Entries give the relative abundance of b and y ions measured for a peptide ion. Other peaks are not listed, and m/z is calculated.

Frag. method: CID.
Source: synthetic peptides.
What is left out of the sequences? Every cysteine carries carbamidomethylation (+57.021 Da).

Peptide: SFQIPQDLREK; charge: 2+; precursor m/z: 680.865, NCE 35
235.108;3.0 b2, 276.155;1.0 y2
363.166;18.0 b3, 432.257;2.0 y3
443.243;6.0 y7^2+, 476.250;8.0 b4
499.785;4.0 y8^2+, 545.341;12.0 y4
563.814;4.0 y9^2+, 573.303;1.0 b5
607.812;2.0 b10^2+, 637.349;4.0 y10^2+
660.367;3.0 y5, 788.426;2.0 y6
816.389;3.0 b7, 885.479;100.0 y7
998.563;8.0 y8, 1085.574;2.0 b9
1126.621;2.0 y9, 1214.616;3.0 b10

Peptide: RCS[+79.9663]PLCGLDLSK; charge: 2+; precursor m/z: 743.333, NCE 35
234.145;1.0 y2, 317.139;4.0 b2
347.229;4.0 y3, 453.242;1.0 y8^2+
462.256;3.0 y4, 484.137;2.0 b3
575.340;2.0 y5, 585.267;1.0 y10^2+
632.361;9.0 y6, 665.283;2.0 y11^2+
670.280;1.0 b11^2+, 694.274;100.0 b5
792.392;4.0 y7, 854.305;3.0 b6
911.326;1.0 b7, 1002.529;22.0 y9
1024.410;3.0 b8, 1139.437;6.0 b9
1169.527;2.0 y10, 1252.521;3.0 b10
1339.553;2.0 b11

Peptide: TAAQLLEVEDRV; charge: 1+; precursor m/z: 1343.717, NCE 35
389.214;13.0 y3, 518.257;26.0 y4
598.356;4.0 b6, 617.325;57.0 y5
727.398;9.0 b7, 746.368;10.0 y6
826.467;17.0 b8, 859.452;7.0 y7
955.509;11.0 b9, 972.536;22.0 y8
1070.536;1.0 b10, 1100.595;8.0 y9
1171.632;34.0 y10, 1226.638;100.0 b11
1242.669;14.0 y11

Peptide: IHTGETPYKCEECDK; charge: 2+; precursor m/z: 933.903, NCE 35
352.198;9.0 b3, 409.219;1.0 b4
422.170;16.0 y3, 484.694;1.0 y7^2+
538.262;16.0 b5, 551.213;12.0 y4
594.279;3.0 b10^2+, 614.752;2.0 y9^2+
639.310;23.0 b6, 665.276;10.0 y10^2+
680.256;7.0 y5, 723.322;2.0 b12^2+
729.797;2.0 y11^2+, 736.362;2.0 b7
758.308;7.0 y12^2+, 803.337;9.0 b13^2+
808.832;100.0 y13^2+, 840.286;33.0 y6
860.851;69.0 b14^2+, 877.361;41.0 y14^2+
899.426;12.0 b8, 968.381;15.0 y7
1027.521;15.0 b9, 1131.445;5.0 y8
1187.551;2.0 b10, 1228.497;87.0 y9
1316.594;18.0 b11, 1329.545;40.0 y10
1445.637;17.0 b12, 1458.588;5.0 y11
1515.609;33.0 y12, 1605.667;3.0 b13
1616.657;38.0 y13, 1720.694;4.0 b14

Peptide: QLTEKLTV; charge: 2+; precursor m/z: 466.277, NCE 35
219.134;75.4 y2, 230.660;3.5 y4^2+
242.150;42.1 b2, 332.218;15.8 y3
343.198;10.5 b3, 345.705;50.9 y6^2+
402.247;5.3 y7^2+, 407.737;68.4 b7^2+
460.313;45.6 y4, 589.356;29.8 y5
600.335;3.5 b5, 690.403;100.0 y6
713.419;17.5 b6, 803.487;8.8 y7
814.467;26.3 b7

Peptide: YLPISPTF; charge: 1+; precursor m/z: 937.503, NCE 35
364.187;15.0 y3, 451.219;12.0 y4
487.292;1.0 b4, 574.324;18.0 b5
661.356;100.0 y6, 772.424;7.0 b7
774.440;1.0 y7

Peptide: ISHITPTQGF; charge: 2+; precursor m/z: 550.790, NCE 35
166.086;11.0 y1, 223.108;39.0 y2
276.661;2.0 b5^2+, 338.182;18.0 b3
351.166;31.0 y3, 439.740;48.0 b8^2+
450.732;8.0 y8^2+, 451.266;42.0 b4
452.214;34.0 y4, 468.251;85.0 b9^2+
494.248;18.0 y9^2+, 649.367;6.0 b6
650.314;41.0 y6, 750.414;26.0 b7
763.398;4.0 y7, 878.473;100.0 b8
900.457;1.0 y8, 935.495;29.0 b9

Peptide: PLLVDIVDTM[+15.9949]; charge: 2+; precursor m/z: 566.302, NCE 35
166.053;2.0 y1, 267.101;6.0 y2
324.228;2.0 b3, 382.128;28.0 y3
423.297;6.0 b4, 481.196;99.0 y4
538.324;27.0 b5, 594.280;2.0 y5
651.408;100.0 b6, 709.307;6.0 y6
750.476;45.0 b7, 808.376;2.0 y7
865.503;8.0 b8, 966.551;8.0 b9

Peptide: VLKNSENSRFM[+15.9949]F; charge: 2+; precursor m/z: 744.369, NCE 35
313.122;3.2 y2, 341.255;1.6 b3
455.298;9.5 b4, 460.190;4.8 y3
514.778;1.6 b9^2+, 542.330;3.2 b5
574.245;4.8 y9^2+, 588.312;3.2 b10^2+
616.291;6.3 y4, 638.293;100.0 y10^2+
661.830;28.6 b11^2+, 671.372;22.2 b6
694.835;27.0 y11^2+, 703.323;25.4 y5
785.415;3.2 b7, 817.366;20.6 y6
872.447;1.6 b8, 946.409;12.7 y7
1028.548;11.1 b9, 1033.441;31.7 y8
1147.484;57.1 y9, 1175.617;6.3 b10
1275.579;7.9 y10

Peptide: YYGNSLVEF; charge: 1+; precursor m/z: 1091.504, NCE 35
327.134;3.0 b2, 384.155;1.0 b3
498.198;5.0 b4, 507.281;2.0 y4
585.230;4.0 b5, 594.313;2.0 y5
698.314;9.0 b6, 708.356;1.0 y6
765.378;6.0 y7, 797.383;21.0 b7
926.425;100.0 b8, 928.441;2.0 y8

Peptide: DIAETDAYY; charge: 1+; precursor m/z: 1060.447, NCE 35
530.246;2.0 b5, 632.256;2.0 y5
645.273;3.0 b6, 716.310;22.0 b7
761.299;3.0 y6, 832.336;4.0 y7
879.373;100.0 b8

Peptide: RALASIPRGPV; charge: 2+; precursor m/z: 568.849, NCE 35
215.139;14.0 y2, 228.146;2.3 b2
263.161;1.2 y5^2+, 272.160;10.5 y3
306.695;1.2 b6^2+, 341.230;3.5 b3
355.221;12.8 b7^2+, 363.219;2.3 y7^2+
398.737;4.7 y8^2+, 412.267;7.0 b4
428.262;4.7 y4, 433.272;100.0 b8^2+
455.279;8.1 y9^2+, 461.783;30.2 b9^2+
490.798;26.7 y10^2+, 499.299;12.8 b5
510.309;91.8 b10^2+, 525.314;24.4 y5
612.383;73.2 b6, 638.398;9.3 y6
709.436;7.0 b7, 725.430;12.8 y7
796.468;16.3 y8, 865.537;2.3 b8
909.552;19.8 y9, 922.558;2.3 b9
980.589;27.9 y10, 1019.611;4.7 b10

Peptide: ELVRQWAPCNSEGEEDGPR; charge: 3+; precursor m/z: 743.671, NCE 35
243.134;1.0 b2, 329.193;7.0 y3
380.167;1.0 y7^2+, 406.724;1.0 b6^2+
442.243;7.0 b7^2+, 444.220;3.0 y4
490.769;2.0 b8^2+, 498.303;2.0 b4
545.226;2.0 y10^2+, 570.785;4.0 b9^2+
573.263;6.0 y5, 625.241;2.0 y11^2+
626.362;2.0 b5, 627.806;3.0 b10^2+
671.322;8.0 b11^2+, 673.768;100.0 y12^2+
702.305;3.0 y6, 709.286;27.0 y13^2+
735.843;6.0 b12^2+, 759.327;21.0 y7
764.354;2.0 b13^2+, 802.326;2.0 y14^2+
812.441;13.0 b6, 828.875;3.0 b14^2+
866.355;16.0 y15^2+, 883.478;75.0 b7
888.369;8.0 y8, 893.397;3.0 b15^2+
944.406;5.0 y16^2+, 950.910;1.0 b16^2+
975.401;6.0 y9, 993.940;6.0 y17^2+
1089.444;4.0 y10, 1140.562;1.0 b9
1346.528;14.0 y12

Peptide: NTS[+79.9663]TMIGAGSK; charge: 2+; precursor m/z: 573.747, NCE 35
216.098;24.0 b2, 234.145;6.0 y2
291.166;25.0 y3, 332.178;2.0 y7^2+
362.203;12.0 y4, 383.096;10.0 b3
419.225;100.0 y5, 466.201;7.0 y9^2+
484.144;4.0 b4, 516.725;62.0 y10^2+
532.309;56.0 y6, 615.184;10.0 b5
663.349;26.0 y7, 728.268;14.0 b6
764.397;31.0 y8, 785.290;3.0 b7
856.327;7.0 b8, 913.349;5.0 b9
931.395;54.0 y9, 1000.381;7.0 b10
1032.443;1.0 y10